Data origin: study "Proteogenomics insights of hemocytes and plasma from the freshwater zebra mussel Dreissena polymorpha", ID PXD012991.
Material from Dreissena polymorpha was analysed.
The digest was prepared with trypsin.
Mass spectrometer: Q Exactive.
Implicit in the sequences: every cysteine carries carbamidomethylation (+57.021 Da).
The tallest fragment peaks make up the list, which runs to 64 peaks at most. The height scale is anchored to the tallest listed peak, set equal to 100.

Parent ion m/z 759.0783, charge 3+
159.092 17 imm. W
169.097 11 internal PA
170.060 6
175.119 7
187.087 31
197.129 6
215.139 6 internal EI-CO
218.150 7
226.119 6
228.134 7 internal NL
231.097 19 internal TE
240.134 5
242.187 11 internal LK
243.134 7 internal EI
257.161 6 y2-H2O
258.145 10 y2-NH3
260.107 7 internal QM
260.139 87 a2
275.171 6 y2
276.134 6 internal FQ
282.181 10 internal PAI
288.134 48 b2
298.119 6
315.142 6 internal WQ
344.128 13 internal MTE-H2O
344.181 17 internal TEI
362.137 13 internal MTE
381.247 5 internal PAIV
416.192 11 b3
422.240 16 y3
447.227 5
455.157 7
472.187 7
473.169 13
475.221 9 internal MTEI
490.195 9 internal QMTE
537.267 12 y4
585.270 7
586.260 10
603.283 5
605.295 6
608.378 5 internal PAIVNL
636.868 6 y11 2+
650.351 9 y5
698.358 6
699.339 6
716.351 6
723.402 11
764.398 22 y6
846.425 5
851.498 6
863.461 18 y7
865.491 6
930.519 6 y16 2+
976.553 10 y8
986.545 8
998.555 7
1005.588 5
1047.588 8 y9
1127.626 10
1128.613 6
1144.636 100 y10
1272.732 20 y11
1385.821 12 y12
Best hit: TWQMTEILKPAIVNLDFQK, probability 99%
Modifications: none
Monoisotopic mass: 2274.2082 Da
Explained intensity: 73%
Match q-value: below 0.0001
Source protein: Acid ceramidase (DPMN_108681, A0A9D4K9A5)
Residues: 183-201
Measured neutral mass: 2274.213 Da